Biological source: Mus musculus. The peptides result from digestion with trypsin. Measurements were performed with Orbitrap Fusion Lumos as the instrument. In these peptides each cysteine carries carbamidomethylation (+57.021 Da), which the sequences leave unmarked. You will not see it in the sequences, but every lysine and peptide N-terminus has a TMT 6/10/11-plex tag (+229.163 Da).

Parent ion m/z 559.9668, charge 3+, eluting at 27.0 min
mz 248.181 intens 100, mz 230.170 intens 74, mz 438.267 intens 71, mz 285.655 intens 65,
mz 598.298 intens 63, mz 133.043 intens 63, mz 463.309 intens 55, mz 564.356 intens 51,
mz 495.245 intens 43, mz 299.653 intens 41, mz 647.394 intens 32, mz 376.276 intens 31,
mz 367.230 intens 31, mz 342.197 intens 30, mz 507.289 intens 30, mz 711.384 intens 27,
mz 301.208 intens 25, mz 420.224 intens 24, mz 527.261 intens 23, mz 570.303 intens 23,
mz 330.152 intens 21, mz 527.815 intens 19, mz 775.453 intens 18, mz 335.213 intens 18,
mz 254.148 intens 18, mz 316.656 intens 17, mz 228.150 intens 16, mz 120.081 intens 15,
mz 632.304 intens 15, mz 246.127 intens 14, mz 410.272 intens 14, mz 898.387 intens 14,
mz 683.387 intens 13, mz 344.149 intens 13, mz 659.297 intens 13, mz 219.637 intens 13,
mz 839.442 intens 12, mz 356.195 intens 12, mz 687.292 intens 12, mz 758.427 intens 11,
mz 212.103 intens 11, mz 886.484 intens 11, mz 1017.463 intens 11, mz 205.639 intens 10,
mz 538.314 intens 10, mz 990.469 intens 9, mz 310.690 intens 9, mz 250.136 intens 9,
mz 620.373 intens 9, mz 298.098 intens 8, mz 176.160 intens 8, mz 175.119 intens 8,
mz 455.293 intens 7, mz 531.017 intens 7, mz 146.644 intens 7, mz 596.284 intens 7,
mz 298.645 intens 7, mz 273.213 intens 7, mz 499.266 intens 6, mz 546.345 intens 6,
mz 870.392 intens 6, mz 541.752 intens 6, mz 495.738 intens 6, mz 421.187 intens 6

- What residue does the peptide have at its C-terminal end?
  Lysine (K).

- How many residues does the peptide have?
  Residue count: 10.

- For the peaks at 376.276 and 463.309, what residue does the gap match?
  The observed gap, 87.033, agrees with the residue mass of serine (S), 87.032.

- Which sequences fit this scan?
  AHCIQQM[+15.9949]TSK, probability 98%

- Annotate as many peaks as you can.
  y1 = 376.28; y2 = 463.31; y3 = 564.36; b1 = 301.21; b2 = 438.27; b2 2+ = 219.64; b3 = 598.30; b3 2+ = 299.65; b4 = 711.38; b4 2+ = 356.20; b5 = 839.44; b5 2+ = 420.22; y3-H2O = 546.35; y4-CH4SO = 647.39; y5-CH4SO = 775.45; a1 = 273.21; a2 = 410.27; a3 = 570.30; a4 = 683.39; immonium C(cam) = 133.04; cleaved tag = 230.17